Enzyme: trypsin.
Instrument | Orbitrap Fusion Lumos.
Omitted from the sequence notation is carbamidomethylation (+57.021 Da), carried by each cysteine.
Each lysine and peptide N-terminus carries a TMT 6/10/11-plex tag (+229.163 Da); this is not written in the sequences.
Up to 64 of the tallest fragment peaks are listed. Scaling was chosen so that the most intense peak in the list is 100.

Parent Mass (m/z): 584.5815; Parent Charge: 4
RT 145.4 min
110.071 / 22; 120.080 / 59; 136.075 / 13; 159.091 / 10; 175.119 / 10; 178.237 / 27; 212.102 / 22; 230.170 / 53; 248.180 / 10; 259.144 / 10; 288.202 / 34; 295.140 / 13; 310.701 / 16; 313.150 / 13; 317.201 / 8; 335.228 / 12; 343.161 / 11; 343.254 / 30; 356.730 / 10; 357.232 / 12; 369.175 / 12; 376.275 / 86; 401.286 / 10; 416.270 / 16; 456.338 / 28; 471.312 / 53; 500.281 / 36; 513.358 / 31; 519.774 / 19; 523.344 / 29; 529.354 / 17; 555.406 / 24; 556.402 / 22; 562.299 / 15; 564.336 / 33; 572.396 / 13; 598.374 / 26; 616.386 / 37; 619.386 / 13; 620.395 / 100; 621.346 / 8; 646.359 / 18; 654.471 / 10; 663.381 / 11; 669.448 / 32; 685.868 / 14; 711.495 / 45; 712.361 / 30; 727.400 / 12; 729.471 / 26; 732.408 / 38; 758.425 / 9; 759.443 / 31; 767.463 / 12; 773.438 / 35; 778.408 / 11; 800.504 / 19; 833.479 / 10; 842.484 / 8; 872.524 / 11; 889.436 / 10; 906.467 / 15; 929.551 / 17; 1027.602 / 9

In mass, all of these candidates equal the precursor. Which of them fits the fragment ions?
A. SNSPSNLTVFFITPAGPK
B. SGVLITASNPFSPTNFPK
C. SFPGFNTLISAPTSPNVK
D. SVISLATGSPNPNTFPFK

D

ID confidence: 99%
Labelled peaks: [(376.28, "y1"), (523.34, "y2"), (620.40, "y3"), (310.70, "y3(2+)"), (767.46, "y4"), (317.20, "b1"), (416.27, "b2"), (529.35, "b3"), (616.39, "b4"), (729.47, "b5"), (800.50, "b6"), (598.37, "b4-18"), (1027.60, "b9-18"), (295.14, "internal PNT-18"), (313.15, "internal PNT"), (343.16, "internal TGSP"), (120.08, "imm. F"), (230.17, "intact tag")]